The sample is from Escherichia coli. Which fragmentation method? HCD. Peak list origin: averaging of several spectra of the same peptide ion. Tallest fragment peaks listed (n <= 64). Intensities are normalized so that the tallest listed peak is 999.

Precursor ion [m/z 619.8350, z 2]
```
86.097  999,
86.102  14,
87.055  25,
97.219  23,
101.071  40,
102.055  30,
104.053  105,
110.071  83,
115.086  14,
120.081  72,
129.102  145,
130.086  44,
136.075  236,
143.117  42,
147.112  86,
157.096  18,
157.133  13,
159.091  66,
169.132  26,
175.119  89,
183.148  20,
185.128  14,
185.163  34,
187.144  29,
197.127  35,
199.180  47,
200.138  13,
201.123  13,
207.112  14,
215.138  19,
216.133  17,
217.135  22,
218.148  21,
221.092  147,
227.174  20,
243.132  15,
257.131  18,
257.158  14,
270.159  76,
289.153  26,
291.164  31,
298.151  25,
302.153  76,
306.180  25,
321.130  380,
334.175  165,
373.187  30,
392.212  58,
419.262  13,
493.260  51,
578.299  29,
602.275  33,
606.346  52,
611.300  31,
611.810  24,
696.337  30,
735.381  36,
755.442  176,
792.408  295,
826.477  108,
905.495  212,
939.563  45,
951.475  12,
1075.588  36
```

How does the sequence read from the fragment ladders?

Converting the precursor at m/z 619.8350 (2+) to neutral mass gives 1237.655 Da.

y ladder, starting at 19.018 for water plus a proton, read from the C-terminus:
y1 147.112: +128.094 = K
y3 291.164: +144.052 = a gap that may be G + S (this step gives no order)
y4 392.212: +101.048 = T
y5 493.260: +101.048 = T
y6 606.346: +113.086 = L/I
y7 735.381: +129.035 = E
y8 792.408: +57.027 = G
y9 905.495: +113.087 = L/I
y11 1075.588: +170.093 = a gap that may be A + V, or G + L/I (this step gives no order)
Going from the last y ion to the whole peptide (MH+): 163.07 = Y

From a start of one proton (1.007), the b ions read from the N-terminal end:
b2 221.092: +220.085 = a gap that may be G + Y (this step gives no order)
b3 334.175: +113.083 = L/I

b 221.092 plus y 1075.588 differs from the neutral mass plus two protons by 57.01 = G

Putting the steps together: YGLLGELTT(144.052 Da)K. This is not a full sequence. Each L may be isoleucine.

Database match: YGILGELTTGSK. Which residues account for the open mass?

144.052 Da is GS, whose residues add up to 144.053.
Peptide mass: 1237.655 Da (calculated).

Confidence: 99%
Explained peaks: 86.097 = immonium L/I, 102.055 = immonium E, 129.102 = y(1)-H2O, 130.086 = y(1)-NH3, 136.075 = immonium Y, 147.112 = y(1), 187.144 = int(LT-CO), 197.127 = int(LT-H2O), 199.180 = int(IL-CO), 215.138 = int(LT), 216.133 = y(2)-H2O, 221.092 = b(2), 227.174 = int(IL), 243.132 = int(EL), 291.164 = y(3), 306.180 = a(3), 334.175 = b(3), 392.212 = y(4), 493.260 = y(5), 606.346 = y(6), 735.381 = y(7), 792.408 = y(8), 905.495 = y(9), 1075.588 = y(11)